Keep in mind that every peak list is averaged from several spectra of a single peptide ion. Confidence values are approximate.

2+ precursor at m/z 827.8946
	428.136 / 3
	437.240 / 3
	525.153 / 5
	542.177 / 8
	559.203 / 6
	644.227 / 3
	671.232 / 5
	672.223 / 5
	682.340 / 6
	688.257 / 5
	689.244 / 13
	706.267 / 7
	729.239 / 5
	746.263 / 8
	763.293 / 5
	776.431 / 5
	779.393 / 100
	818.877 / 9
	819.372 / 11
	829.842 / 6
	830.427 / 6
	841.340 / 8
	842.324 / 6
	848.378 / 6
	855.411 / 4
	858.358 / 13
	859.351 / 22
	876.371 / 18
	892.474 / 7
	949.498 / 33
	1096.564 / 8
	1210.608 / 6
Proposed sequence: GTGDNNFGLPSGTYVR
Chance of being right: 0.90
Alternatives: none in contention
Mods: none
Calculated monoisotopic mass: 1653.7747 Da
Explained intensity: 84%
Cleavages seen: 7 of 15
Explained peaks: 428.14 b5-NH3 | 437.24 y3 | 542.18 b6-NH3 | 559.20 b6 | 682.34 y6 | 688.26 b7-H2O | 689.24 b7-NH3 | 706.27 b7 | 746.26 b8-NH3 | 763.29 b8 | 779.39 y7 | 818.88 prec-H2O^2 | 819.37 prec-NH3^2 | 848.38 a9 | 858.36 b9-H2O | 859.35 b9-NH3 | 876.37 b9 | 892.47 y8 | 949.50 y9 | 1096.56 y10 | 1210.61 y11

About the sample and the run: The sample derives from Zea mays. Fragmentation | CID.